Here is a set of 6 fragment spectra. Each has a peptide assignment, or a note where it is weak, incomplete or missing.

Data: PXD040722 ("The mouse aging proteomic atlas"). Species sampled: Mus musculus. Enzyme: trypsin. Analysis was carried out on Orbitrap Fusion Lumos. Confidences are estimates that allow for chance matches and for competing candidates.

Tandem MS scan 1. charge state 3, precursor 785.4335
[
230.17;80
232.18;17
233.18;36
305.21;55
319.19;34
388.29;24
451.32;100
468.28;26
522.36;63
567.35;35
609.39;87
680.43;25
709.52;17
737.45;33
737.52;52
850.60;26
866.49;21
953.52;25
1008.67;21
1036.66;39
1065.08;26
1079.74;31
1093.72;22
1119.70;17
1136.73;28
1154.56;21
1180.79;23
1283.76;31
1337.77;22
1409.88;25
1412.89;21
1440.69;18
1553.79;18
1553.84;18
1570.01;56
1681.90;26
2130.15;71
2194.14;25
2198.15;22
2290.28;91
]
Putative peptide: [TMTpro]-K[TMTpro]LGEM[Oxidation]W[Dioxidation]SEQSAK[TMTpro]
Reliability: 90%
Bonds covered: 9 of 11
Protein match: High mobility group protein B2 (Hmgb2, P30681)
Taxon: Mus musculus
Peak assignments:
  305.21 intact tag
  451.32 y1
  522.36 y2
  609.39 y3
  709.52 a1
  737.45 y4
  737.52 b1
  850.60 b2
  866.49 y5
  953.52 y6
  1008.67 a4
  1036.66 b4
  1119.70 b5-CH4SO
  1154.56 y7-NH3
  1337.77 b6-CH4SO
  1440.69 y10-CH4SO
  1553.84 b8-CH4SO
  1681.90 b9-CH4SO

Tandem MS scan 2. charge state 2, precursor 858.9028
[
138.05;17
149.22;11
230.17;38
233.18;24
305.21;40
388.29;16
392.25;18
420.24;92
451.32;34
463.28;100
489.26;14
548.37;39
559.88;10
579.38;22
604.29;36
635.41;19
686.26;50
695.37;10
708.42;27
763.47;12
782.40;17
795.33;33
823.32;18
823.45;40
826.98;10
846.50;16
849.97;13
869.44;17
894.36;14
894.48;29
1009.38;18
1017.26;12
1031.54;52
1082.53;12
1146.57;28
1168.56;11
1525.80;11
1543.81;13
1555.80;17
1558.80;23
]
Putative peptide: [+304.2071]-DC[+47.9847]DHADEQK[+304.2071]
Reliability: 40%
Peak assignments:
  305.21 intact tag
  392.25 a1
  420.24 b1
  451.32 y1
  579.38 y2
  686.26 b3
  708.42 y3
  795.33 a4
  823.32 b4
  823.45 y4
  894.36 b5
  894.48 y5
  1009.38 b6
  1031.54 y6
  1146.57 y7

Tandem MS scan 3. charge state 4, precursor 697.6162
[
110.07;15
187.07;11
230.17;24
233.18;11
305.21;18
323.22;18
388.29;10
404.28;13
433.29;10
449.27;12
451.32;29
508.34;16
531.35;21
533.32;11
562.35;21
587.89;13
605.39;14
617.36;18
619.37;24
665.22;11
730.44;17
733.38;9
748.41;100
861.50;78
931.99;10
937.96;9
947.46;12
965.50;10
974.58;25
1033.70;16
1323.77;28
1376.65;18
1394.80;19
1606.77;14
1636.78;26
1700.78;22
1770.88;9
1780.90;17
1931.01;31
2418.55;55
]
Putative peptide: [TMTpro]-SGLGELILPENEP[Oxidation]GSSIMPGK[TMTpro] and a calcium ion in place of two protons (+37.947 Da), position not fixed by the fragments
Reliability: 65%
Not ruled out: [TMTpro]-SGLGELILPENEPGSSIM[Oxidation]PGK[TMTpro], carrying a calcium ion in place of two protons (+37.947 Da) at an undetermined site, probability 20%
Localization is not certain.
Protein match: Fumarate hydratase, mitochondrial (Fh, P97807)
Taxon: Mus musculus
Peak assignments (best match):
  187.07 int GE
  305.21 intact tag
  449.27 b2
  451.32 y1
  508.34 y2
  562.35 b3
  605.39 y3
  619.37 b4
  748.41 b5
  861.50 b6
  974.58 b7
  1700.78 y13

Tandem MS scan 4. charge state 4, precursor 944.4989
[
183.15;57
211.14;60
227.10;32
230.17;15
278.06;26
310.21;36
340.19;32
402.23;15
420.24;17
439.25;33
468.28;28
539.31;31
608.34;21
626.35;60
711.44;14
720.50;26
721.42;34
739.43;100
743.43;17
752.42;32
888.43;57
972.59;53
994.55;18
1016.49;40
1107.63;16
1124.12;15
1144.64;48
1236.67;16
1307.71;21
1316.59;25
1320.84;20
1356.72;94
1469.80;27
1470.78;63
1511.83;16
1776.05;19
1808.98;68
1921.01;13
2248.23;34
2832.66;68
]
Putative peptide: [+304.2071]-YASIC[+45.9877]QQN[+0.9840]GIVPIVEPEILPDGDHDLK[+304.2071]R
Reliability: 85%
Peak assignments:
  183.15 int PI-CO
  211.14 int PI
  227.10 int EP
  278.06 int C[+45.9877]Q
  310.21 int IVP
  340.19 int PEI
  439.25 int PIVE
  468.28 b1
  539.31 b2
  608.34 b3-H2O
  626.35 b3
  711.44 a4
  720.50 y3
  721.42 b4-H2O
  739.43 b4
  888.43 b5
  972.59 y5
  1016.49 b6
  1124.12 y17^2+
  1144.64 y7
  1307.71 y21-NH3^2+
  1316.59 b9
  1356.72 y9
  1469.80 y10
  1808.98 y13

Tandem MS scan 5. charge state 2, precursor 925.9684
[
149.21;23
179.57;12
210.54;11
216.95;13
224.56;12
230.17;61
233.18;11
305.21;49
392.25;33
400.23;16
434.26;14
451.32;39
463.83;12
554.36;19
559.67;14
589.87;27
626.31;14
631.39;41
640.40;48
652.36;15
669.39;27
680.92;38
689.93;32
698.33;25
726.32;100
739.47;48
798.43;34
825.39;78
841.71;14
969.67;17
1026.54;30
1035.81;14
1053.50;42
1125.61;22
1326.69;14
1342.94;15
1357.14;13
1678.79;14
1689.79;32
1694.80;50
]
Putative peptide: [+304.2071]-SC[+45.9877]GQVVEEW[+31.9898]K[+304.2071]
Reliability: 40%
Peak assignments:
  305.21 intact tag
  392.25 b1
  451.32 y1
  652.36 y2-NH3
  669.39 y2
  698.33 a4
  726.32 b4
  798.43 y3
  825.39 b5
  1026.54 y5
  1053.50 b7
  1125.61 y6

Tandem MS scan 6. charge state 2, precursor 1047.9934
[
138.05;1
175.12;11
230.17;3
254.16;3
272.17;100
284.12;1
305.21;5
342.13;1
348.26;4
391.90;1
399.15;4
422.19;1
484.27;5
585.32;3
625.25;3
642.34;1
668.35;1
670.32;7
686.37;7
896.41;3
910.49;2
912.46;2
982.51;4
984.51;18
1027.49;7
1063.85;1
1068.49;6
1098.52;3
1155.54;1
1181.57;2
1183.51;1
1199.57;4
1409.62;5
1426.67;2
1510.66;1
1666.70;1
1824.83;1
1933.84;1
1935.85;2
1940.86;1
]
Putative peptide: unidentified